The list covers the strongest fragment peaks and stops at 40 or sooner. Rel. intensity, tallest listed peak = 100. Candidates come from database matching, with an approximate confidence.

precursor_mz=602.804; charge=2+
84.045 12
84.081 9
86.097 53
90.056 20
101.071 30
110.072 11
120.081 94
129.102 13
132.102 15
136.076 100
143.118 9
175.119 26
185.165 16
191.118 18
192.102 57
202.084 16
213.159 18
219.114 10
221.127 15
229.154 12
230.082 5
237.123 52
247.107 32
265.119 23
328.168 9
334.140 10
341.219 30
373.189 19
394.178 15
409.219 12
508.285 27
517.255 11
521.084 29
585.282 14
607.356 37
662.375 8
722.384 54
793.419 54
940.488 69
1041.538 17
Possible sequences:
- YTFADVVAYR - 99%
Mods: none | Theoretical neutral mass: 1203.5924 Da | Intensity explained: 60% | Cleavages seen: 8 of 9 | From protein: Probable cation:acetate symporter ActP (MXAN_5858, Q1D028) | Position in protein: 113-122 | Order not fixed by the main ion series: A8-Y9
Ions assigned: 175.119 y1, 409.219 y3, 508.285 y4, 607.356 y5, 722.384 y6, 793.419 y7, 940.488 y8, 1041.538 y9, 265.119 b2, 247.107 b2-18, 394.178 b3-18, 237.123 a2, 191.118 int(FA-28), 219.114 int(FA), 334.140 int(FAD), 120.081 Imm-F, 136.076 Imm-Y

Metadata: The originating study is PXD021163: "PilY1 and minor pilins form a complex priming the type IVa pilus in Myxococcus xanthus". Taxon: Myxococcus xanthus DK 1622. Protease used: trypsin. The peptides were measured on Q Exactive.